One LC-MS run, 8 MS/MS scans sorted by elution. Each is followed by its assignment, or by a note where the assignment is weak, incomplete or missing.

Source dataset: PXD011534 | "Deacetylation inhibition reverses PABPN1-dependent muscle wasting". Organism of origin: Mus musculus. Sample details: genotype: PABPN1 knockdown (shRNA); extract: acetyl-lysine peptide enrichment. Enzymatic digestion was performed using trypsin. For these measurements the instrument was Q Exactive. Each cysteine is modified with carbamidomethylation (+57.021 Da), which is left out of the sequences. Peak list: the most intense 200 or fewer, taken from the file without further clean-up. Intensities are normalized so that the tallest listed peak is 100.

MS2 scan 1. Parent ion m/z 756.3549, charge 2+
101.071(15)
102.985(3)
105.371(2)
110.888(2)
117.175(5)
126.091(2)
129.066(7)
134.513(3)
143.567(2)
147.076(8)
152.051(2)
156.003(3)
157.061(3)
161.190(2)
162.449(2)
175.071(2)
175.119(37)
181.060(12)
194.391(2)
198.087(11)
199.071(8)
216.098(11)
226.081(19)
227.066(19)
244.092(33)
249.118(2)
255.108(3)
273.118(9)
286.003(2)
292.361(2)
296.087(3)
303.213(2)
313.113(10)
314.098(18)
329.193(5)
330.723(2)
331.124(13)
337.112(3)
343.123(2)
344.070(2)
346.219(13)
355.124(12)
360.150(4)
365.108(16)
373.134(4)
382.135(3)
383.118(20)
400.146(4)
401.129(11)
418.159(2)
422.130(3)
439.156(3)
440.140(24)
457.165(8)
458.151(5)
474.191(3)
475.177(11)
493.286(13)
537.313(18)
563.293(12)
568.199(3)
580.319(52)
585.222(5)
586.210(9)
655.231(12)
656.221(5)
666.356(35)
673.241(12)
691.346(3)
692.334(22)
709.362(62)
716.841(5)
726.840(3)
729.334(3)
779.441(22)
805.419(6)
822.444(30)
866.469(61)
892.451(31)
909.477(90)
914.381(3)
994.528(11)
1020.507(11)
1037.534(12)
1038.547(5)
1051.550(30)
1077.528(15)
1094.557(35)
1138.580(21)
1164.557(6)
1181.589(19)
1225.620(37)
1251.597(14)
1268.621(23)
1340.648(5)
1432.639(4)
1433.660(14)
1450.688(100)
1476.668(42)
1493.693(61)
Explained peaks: 175.119 = y1 | 346.219 = y2 | 493.286 = y3 | 580.319 = y4 | 709.362 = y5 | 822.444 = y6 | 909.477 = y7 | 1037.534 = y8 | 1094.557 = y9 | 1181.589 = y10 | 1268.621 = y11 | 244.092 = b2 | 331.124 = b3 | 418.159 = b4 | 475.177 = b5 | 329.193 = y2-NH3 | 563.293 = y4-NH3 | 691.346 = y5-H2O | 805.419 = y6-NH3 | 892.451 = y7-NH3 | 1020.507 = y8-NH3 | 1077.528 = y9-NH3 | 1164.557 = y10-NH3 | 1251.597 = y11-NH3 | 226.081 = b2-H2O | 227.066 = b2-NH3 | 313.113 = b3-H2O | 314.098 = b3-NH3 | 400.146 = b4-H2O | 401.129 = b4-NH3 | 457.165 = b5-H2O | 458.151 = b5-NH3 | 585.222 = b6-H2O | 586.210 = b6-NH3 | 673.241 = b7-NH3 | 914.381 = b9-H2O | 101.071 = a1 | 216.098 = a2 | 147.076 = internal-SS-CO | 157.061 = internal-SS-H2O | 175.071 = internal-SS | 255.108 = internal-SGQ-H2O | 273.118 = internal-SGQ | 360.150 = internal-SSGQ
Proposed peptide: QDSSGQSLESFK[+43.0058]R
Conf.: good, 90%
Elemental formula: C61H98N20O25 | Calculated mass: 1510.7012 Da | Explained intensity: 51%

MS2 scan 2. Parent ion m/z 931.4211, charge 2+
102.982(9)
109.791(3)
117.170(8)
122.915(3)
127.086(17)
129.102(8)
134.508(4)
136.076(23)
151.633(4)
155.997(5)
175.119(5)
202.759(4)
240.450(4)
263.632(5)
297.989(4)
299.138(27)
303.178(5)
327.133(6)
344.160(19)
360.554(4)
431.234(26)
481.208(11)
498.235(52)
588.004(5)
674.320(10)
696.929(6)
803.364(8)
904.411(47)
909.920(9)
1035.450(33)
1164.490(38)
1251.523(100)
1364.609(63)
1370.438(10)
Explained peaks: 175.119 = y1 | 303.178 = y2 | 431.234 = y3 | 674.320 = y5 | 803.364 = y6 | 904.411 = y7 | 1035.450 = y8 | 1164.490 = y9 | 1251.523 = y10 | 1364.609 = y11 | 327.133 = b2 | 299.138 = a2 | 136.076 = imm(Y)
Proposed peptide: YYK[+42.0106]LSEMTEQDQQR as its M+1 isotope
Conf.: firm, 99%
Elemental formula: C79H121N21O29S | Calculated mass: 1859.8360 Da | Explained intensity: 67%

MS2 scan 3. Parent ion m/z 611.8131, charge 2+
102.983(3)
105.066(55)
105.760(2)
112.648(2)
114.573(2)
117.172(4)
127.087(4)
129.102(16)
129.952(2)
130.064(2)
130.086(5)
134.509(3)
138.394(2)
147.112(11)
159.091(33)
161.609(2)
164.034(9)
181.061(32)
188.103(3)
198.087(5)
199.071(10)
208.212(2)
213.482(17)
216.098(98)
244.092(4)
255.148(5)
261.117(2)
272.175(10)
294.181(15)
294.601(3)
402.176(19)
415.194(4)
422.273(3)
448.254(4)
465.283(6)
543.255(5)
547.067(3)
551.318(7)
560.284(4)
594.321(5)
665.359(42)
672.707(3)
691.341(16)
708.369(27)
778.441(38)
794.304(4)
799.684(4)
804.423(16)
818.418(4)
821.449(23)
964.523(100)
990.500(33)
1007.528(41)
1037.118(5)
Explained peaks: 147.112 = y1 | 294.181 = y2 | 465.283 = y3 | 594.321 = y4 | 708.369 = y5 | 821.449 = y6 | 1007.528 = y7 | 216.098 = b2 | 402.176 = b3 | 129.102 = y1-H2O | 130.086 = y1-NH3 | 448.254 = y3-NH3 | 691.341 = y5-NH3 | 804.423 = y6-NH3 | 990.500 = y7-NH3 | 198.087 = b2-H2O | 199.071 = b2-NH3 | 188.103 = a2 | 244.092 = internal-NE | 415.194 = internal-NEK[+43.0058] | 543.255 = internal-WLNE | 159.091 = imm(W)
Proposed peptide: SQWLNEK[+43.0058]FK
Conf.: good, 90%
Elemental formula: C56H83N15O16 | Calculated mass: 1221.6142 Da | Explained intensity: 51%

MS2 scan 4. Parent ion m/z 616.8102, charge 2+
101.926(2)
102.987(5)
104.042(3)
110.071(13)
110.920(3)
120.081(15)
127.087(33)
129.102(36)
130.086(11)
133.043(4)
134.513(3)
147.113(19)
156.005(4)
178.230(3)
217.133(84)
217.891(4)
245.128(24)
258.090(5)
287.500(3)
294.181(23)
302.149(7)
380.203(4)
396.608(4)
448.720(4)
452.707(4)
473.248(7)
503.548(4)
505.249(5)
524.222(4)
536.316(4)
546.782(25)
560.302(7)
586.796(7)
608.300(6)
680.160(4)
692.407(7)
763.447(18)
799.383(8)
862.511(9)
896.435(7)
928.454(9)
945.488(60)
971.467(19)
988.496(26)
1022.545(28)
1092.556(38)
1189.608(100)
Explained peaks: 147.113 = y1 | 294.181 = y2 | 536.316 = y4 | 945.488 = y8 | 473.248 = y8^2 | 1092.556 = y9 | 546.782 = y9^2 | 129.102 = y1-H2O | 130.086 = y1-NH3 | 928.454 = y8-NH3 | 380.203 = internal-HNK | 110.071 = imm(H) | 120.081 = imm(F)
Proposed peptide: [+42.0106]-PFGNTHNKFK as its M+1 isotope
Conf.: speculative, 15%
Next best: PFGNTHN[+0.9840]K[+42.0106]FK, speculative, 10%

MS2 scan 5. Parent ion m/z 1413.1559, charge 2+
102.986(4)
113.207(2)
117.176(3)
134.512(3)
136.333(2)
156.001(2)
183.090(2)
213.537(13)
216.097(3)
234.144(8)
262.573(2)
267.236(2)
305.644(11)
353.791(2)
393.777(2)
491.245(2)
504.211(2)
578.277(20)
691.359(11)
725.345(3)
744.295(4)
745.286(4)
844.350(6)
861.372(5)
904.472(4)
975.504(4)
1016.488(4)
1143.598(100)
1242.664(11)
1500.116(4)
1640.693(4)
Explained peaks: 234.144 = y2 | 491.245 = y4 | 578.277 = y5 | 691.359 = y6 | 904.472 = y8 | 975.504 = y9 | 1143.598 = y11 | 1242.664 = y12 | 861.372 = b8 | 744.295 = b7-H2O | 745.286 = b7-NH3 | 844.350 = b8-NH3 | 216.097 = internal-NT | 504.211 = internal-TCEL
Proposed peptide: GSNTCELVFEDCK[+42.0106]VPAANVLSQESK as its M+1 isotope
Conf.: good, 90%
Elemental formula: C118H190N32O44S2 | Calculated mass: 2823.3055 Da | Explained intensity: 74%

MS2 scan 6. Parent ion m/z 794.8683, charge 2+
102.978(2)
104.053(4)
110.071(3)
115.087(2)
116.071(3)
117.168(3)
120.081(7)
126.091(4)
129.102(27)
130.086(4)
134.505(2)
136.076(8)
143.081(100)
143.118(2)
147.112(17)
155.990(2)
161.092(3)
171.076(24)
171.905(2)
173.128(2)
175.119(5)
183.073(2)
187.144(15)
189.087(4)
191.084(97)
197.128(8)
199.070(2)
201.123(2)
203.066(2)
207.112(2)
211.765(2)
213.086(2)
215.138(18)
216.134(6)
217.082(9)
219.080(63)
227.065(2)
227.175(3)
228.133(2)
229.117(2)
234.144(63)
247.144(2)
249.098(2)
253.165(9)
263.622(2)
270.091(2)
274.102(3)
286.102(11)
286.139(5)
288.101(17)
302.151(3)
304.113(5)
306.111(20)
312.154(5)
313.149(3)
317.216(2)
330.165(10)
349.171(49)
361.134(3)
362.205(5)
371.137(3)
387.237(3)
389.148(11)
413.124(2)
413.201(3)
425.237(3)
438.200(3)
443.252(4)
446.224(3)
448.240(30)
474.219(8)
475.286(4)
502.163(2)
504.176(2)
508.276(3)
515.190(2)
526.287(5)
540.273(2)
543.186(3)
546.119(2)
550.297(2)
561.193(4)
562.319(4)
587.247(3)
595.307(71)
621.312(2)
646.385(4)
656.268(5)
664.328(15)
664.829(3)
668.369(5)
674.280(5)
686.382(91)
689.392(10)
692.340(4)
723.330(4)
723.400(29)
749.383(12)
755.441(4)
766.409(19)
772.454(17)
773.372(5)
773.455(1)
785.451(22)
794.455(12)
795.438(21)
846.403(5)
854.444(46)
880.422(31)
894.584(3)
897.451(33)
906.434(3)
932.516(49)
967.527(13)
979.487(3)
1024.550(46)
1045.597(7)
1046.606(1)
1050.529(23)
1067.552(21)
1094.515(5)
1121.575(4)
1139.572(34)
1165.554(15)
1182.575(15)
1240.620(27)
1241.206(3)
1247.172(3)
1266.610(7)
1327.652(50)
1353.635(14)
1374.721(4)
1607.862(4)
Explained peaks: nothing assigned
Proposed peptide: unidentified

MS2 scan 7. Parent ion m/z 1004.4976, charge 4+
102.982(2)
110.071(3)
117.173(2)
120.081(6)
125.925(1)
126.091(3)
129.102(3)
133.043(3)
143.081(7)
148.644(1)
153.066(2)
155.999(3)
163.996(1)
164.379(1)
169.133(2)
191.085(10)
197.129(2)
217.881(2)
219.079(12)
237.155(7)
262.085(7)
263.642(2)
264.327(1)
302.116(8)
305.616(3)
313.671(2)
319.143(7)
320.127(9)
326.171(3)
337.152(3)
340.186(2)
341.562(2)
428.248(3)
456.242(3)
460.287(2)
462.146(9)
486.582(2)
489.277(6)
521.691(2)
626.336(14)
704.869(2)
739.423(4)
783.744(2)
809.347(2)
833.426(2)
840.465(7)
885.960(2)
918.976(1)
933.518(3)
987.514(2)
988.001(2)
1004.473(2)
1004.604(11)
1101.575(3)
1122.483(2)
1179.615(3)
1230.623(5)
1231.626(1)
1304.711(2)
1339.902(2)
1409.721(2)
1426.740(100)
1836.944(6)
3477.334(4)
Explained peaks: 489.277 = y5 | 626.336 = y6 | 313.671 = y6^2 | 739.423 = y7 | 840.465 = y8 | 1101.575 = y10 | 1230.623 = y11 | 1426.740 = y13 | 885.960 = y17^2 | 219.079 = b2 | 320.127 = b3 | 1409.721 = y13-NH3 | 704.869 = y13-H2O^2 | 302.116 = b3-H2O | 462.146 = b4-H2O | 191.085 = a2 | 169.133 = internal-VP-CO | 197.129 = internal-VP | 262.085 = internal-TC | 326.171 = internal-PVE | 428.248 = internal-K[+42.0106]VAS | 456.242 = internal-PSTGL | 110.071 = imm(H) | 120.081 = imm(F) | 126.091 = imm(K(ac)-NH3) | 133.043 = imm(C(cam)) | 1231.626 = y11 M+1
Proposed peptide: SMTCPSTGLEEDVLFHIGK[+42.0106]VASSVPVENFTIHGGLSR as its M+1 isotope
Conf.: good, 90%
Elemental formula: C175H277N47O57S2 | Calculated mass: 4012.9663 Da | Explained intensity: 69%

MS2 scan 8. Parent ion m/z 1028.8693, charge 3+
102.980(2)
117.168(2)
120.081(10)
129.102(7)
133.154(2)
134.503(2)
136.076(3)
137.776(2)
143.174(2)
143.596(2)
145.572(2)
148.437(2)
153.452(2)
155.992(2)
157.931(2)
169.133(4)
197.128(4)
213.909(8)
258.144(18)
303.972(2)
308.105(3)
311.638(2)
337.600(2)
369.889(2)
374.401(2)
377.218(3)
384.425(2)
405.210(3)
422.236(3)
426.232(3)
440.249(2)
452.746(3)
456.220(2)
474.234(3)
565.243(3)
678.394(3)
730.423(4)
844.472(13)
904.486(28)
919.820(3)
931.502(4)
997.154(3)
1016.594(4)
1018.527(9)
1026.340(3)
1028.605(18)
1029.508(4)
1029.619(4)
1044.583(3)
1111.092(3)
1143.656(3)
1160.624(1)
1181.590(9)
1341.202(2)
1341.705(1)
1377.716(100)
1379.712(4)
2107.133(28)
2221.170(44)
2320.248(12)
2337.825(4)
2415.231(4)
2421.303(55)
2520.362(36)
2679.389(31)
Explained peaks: 678.394 = y6 | 904.486 = y8 | 452.746 = y8^2 | 1018.527 = y9 | 1181.590 = y10 | 1377.716 = y12 | 2107.133 = y17 | 2221.170 = y18 | 1111.092 = y18^2 | 2320.248 = y19 | 1160.624 = y19^2 | 2421.303 = y20 | 2520.362 = y21 | 258.144 = b3 | 405.210 = b4 | 565.243 = b5 | 377.218 = a4 | 169.133 = internal-PV-CO | 197.128 = internal-PV | 308.105 = internal-FC | 474.234 = internal-VNPY | 120.081 = imm(F) | 136.076 = imm(Y)
Proposed peptide: SGLFCVTVNPYK[+42.0106]WLPVYNPEVVAAYR
Conf.: good, 90%
Elemental formula: C146H214N34O38S | Calculated mass: 3083.5579 Da | Explained intensity: 69% | Peptide ends: one end was not made by the enzyme